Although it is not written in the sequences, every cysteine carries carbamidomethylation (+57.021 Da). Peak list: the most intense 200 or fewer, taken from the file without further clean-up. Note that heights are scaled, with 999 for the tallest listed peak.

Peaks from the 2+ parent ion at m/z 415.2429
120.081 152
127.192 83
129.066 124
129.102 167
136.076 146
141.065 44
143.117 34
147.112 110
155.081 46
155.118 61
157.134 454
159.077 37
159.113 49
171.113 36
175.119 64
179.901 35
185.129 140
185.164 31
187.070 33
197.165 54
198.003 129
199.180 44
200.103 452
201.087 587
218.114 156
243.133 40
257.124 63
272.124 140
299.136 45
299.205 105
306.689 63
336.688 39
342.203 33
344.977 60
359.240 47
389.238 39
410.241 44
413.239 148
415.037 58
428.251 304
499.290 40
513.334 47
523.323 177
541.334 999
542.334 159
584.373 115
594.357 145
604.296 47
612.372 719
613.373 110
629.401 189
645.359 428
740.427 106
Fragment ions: 218.114 is y2; 299.205 is b3; 428.251 is b4; 541.334 is b5; 612.372 is b6; 306.689 is b6^2; 740.427 is b7; 200.103 is y2-18; 201.087 is y2-17; 272.124 is y3-17; 410.241 is b4-18; 523.323 is b5-18; 594.357 is b6-18; 584.373 is a6; 143.117 is AV-28 internal; 157.134 is LA-28 internal; 171.113 is AV internal; 185.129 is LA internal; 243.133 is EL internal; 342.203 is VEL internal; 413.239 is AVEL internal; 542.334 is b5 M+1; 613.373 is b6 M+1
Top candidate: KAVELAQA (probable)
Modifications: none
Monoisotopic mass: 828.4705 Da
Backbone bonds with an ion: 5 of 7
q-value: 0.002
Order not shown by the fragments: K1-V3

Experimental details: The proteins were cleaved with trypsin. Peptide fragmentation: HCD.